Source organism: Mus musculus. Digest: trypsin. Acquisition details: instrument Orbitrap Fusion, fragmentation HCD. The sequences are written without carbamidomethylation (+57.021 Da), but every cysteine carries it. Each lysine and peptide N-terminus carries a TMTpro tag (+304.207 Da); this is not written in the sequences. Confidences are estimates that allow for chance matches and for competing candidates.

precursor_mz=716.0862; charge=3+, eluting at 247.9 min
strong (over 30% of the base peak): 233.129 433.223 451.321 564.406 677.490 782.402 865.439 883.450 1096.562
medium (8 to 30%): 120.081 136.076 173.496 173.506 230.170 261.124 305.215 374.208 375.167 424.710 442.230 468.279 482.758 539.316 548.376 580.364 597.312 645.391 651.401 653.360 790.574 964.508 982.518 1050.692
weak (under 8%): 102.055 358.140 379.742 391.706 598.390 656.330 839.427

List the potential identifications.
YANETVNPYLIIK (high)

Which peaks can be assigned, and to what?
102.055: imm E
136.076: imm Y
233.129: int. PY-CO
261.124: int. PY
305.215: cleaved tag
374.208: int. PYL
375.167: int. NPY
451.321: y1
468.279: b1
539.316: b2
564.406: y2
653.360: b3
677.490: y3
782.402: b4
790.574: y4
865.439: b5-H2O
883.450: b5
964.508: b6-H2O
982.518: b6
1050.692: y6
1096.562: b7

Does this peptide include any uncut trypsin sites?
No site was missed.

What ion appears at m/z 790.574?
The identity of the m/z 790.574 peak is y4: the last 4 residues (LIIK), charge 1+.